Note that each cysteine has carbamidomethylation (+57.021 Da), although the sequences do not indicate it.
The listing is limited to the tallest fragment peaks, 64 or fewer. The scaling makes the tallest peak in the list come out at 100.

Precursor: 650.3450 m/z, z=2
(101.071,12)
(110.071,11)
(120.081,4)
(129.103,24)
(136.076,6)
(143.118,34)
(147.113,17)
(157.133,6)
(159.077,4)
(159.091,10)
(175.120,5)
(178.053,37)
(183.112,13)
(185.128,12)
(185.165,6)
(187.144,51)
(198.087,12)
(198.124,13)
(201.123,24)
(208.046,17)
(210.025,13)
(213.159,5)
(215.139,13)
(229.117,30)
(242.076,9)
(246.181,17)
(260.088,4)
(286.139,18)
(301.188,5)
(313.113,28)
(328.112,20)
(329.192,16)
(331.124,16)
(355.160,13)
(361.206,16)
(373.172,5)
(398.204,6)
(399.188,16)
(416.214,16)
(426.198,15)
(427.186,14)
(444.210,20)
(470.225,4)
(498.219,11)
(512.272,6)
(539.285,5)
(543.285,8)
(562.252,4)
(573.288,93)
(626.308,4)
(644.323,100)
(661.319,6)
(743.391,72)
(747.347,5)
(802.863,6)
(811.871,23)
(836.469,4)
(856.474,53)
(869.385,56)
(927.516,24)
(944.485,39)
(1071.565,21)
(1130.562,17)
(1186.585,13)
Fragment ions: {"y1-H2O": 129.10, "y1": 147.11, "AL-CO internal": 157.13, "SA internal": 159.08, "AL internal": 185.13, "LV-CO internal": 185.17, "a2": 201.12, "LV internal": 213.16, "b2": 229.12, "DGS-H2O internal": 242.08, "y2": 246.18, "DGS internal": 260.09, "b3": 286.14, "PDD internal": 328.11, "DGSA internal": 331.12, "b4-H2O": 355.16, "y3": 361.21, "b4": 373.17, "a5": 416.21, "b5-H2O": 426.20, "b5": 444.21, "b6-H2O": 539.29, "y5": 573.29, "y6-H2O": 626.31, "y6": 644.32, "y7": 743.39, "y8": 856.47, "y9": 927.52, "y11": 1071.57, "y12": 1186.59}
Likeliest peptide: LDGSALVAPDDVK (prob. 99%)
PTMs: none; Formula: C56H94N14O21; Calculated mass: 1298.6718 Da; Error: +2.8 ppm; Intensity explained: 57%; Bonds covered: 11 of 12; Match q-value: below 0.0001; Source protein: Transmembrane anti-sigma factor (RAM_31160, A0A9R0P215); Position in protein: 208-220; Species: Amycolatopsis mediterranei; Neutral mass: 1298.675 Da; Order taken from the database: P9-D10

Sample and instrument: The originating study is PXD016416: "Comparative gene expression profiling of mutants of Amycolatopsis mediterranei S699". The sample comes from Amycolatopsis mediterranei S699. The proteins underwent trypsin digestion. MS/MS acquired on Q Exactive.